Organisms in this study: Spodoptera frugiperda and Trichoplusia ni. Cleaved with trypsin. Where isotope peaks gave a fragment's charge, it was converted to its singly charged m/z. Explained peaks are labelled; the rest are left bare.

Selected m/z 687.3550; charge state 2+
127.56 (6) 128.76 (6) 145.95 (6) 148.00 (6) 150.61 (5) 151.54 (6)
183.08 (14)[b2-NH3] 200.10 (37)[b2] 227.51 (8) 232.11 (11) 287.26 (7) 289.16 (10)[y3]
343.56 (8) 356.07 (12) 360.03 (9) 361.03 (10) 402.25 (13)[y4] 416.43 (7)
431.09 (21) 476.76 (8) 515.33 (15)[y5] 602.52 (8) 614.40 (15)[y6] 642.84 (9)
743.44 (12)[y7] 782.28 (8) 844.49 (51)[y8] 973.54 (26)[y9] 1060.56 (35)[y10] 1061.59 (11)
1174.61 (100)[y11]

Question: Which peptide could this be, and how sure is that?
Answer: AQNSETEVLIGGR
Reliability: 99%